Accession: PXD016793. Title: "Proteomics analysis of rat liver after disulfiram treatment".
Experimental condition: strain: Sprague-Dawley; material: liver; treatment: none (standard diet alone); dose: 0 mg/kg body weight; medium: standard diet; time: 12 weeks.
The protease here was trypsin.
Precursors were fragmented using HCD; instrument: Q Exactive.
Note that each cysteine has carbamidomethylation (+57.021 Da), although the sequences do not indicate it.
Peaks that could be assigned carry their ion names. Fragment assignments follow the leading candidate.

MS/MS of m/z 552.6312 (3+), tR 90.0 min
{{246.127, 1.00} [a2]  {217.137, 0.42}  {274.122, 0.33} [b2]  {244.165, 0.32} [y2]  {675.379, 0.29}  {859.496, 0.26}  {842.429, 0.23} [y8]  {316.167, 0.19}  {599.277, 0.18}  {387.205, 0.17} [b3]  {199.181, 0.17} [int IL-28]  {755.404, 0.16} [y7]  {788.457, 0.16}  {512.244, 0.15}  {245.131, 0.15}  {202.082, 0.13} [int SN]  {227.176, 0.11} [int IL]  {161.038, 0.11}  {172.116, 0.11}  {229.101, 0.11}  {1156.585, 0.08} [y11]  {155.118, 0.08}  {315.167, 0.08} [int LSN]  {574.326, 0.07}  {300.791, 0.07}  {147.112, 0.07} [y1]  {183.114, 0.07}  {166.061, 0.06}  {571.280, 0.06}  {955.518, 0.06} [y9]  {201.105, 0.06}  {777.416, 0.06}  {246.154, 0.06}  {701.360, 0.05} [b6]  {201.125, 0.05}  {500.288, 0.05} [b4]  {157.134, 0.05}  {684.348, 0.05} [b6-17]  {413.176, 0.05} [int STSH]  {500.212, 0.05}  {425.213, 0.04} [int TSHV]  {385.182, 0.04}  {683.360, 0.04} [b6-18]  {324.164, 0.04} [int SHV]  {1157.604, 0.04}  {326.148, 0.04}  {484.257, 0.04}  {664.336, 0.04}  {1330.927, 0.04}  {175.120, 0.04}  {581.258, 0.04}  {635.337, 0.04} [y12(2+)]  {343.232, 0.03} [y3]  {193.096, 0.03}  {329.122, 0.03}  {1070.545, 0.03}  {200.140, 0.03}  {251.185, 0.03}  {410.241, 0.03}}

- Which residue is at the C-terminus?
  Lysine (K)

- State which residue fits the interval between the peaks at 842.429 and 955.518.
  Observed 113.089, residue mass 113.084, matched to leucine or isoleucine (L/I).

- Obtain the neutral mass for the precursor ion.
  1654.872 Da [(m/z − 1.00728) × 3].

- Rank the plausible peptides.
  CILLSNLSSTSHVPK (prob. 99%)

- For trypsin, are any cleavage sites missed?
  No missed cleavages.

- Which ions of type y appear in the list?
  y1, y2, y3, y7, y8, y9, y11 and y12.